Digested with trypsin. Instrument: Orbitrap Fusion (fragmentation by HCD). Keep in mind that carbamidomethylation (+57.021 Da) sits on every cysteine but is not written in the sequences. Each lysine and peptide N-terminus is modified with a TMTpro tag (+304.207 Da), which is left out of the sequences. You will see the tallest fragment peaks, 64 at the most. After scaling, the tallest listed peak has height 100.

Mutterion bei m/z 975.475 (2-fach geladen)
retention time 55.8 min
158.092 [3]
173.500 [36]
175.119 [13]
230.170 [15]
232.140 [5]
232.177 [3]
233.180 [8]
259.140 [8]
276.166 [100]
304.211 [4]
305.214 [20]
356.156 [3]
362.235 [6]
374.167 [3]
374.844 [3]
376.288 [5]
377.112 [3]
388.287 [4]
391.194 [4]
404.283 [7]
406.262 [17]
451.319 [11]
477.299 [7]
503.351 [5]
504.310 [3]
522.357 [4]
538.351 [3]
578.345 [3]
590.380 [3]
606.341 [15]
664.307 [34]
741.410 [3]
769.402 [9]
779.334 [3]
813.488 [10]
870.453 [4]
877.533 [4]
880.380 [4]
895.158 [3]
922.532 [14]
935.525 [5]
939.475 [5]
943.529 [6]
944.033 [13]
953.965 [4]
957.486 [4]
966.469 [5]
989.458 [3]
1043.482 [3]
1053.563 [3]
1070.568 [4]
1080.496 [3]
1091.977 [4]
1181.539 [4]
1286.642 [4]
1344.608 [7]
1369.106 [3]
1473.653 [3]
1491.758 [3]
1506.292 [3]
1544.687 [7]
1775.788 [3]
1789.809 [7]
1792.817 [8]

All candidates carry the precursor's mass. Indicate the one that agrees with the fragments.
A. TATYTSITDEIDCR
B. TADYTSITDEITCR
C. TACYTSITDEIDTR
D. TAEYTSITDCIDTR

TAEYTSITDCIDTR, choice D. Ion types: b and y; matched: 7 for A, 5 for B, 7 for C and 19 for D.

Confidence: 0.99
Assigned peaks: 175.12 -> y1; 276.17 -> y2; 391.19 -> y3; 664.31 -> y5; 779.33 -> y6; 880.38 -> y7; 1080.50 -> y9; 1181.54 -> y10; 1344.61 -> y11; 1473.65 -> y12; 1544.69 -> y13; 406.26 -> b1; 477.30 -> b2; 606.34 -> b3; 769.40 -> b4; 870.45 -> b5; 957.49 -> b6; 1070.57 -> b7; 1286.64 -> b9; 158.09 -> y1-NH3; 259.14 -> y2-NH3; 374.17 -> y3-NH3; 939.48 -> b6-H2O; 578.35 -> a3; 741.41 -> a4; 966.47 -> prec-H2O²⁺; 377.11 -> TDC internal; 305.21 -> tag ion